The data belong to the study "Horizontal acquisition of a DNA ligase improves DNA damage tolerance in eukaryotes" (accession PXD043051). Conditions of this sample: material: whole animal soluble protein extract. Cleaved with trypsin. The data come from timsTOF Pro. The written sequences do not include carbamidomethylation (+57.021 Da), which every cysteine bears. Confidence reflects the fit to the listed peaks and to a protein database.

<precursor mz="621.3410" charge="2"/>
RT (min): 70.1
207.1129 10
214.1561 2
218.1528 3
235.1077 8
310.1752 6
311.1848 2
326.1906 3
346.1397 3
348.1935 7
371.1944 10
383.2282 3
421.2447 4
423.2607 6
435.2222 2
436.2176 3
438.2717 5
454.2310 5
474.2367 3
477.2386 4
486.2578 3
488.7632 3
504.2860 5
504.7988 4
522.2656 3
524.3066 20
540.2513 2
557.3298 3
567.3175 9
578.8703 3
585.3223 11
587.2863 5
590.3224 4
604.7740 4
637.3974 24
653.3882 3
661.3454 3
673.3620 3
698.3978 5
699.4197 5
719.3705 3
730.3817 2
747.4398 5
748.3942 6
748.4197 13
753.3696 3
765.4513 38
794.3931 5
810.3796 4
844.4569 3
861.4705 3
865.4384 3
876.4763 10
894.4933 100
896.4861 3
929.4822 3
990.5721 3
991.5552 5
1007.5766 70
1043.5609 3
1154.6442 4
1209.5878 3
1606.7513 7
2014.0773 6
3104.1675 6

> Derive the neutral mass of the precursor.
Take the m/z, subtract 1.00728, multiply what remains by 2, and you get 1240.667 Da.

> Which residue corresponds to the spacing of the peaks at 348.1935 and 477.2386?
Peak-to-peak difference 129.0451; matches glutamate (E), residue mass 129.0426.

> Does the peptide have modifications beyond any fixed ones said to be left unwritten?
No, none to report.

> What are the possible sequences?
SFLEQITLYK, 99%

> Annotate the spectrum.
a2 at 207.1129, b2 at 235.1077, y2 at 310.1752, b3 at 348.1935, int LEQ at 371.1944, y6++ at 383.2282, y3 at 423.2607, b4 at 477.2386, y8++ at 504.2860, y4 at 524.3066, b5-H2O at 587.2863, y5 at 637.3974, y6-H2O at 747.4398, y6-NH3 at 748.4197, y6 at 765.4513, y7-H2O at 876.4763, y7 at 894.4933, y8 at 1007.5766, y9 at 1154.6442

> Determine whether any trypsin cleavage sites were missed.
Missed sites: 0.

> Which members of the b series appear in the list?
b2, b3 and b4.

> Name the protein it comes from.
Dynein beta chain, ciliary (EDS130_LOCUS5098, A0A813T3S5, Adineta ricciae), residues 3110 to 3119 (other genes whose proteins hold it: 8).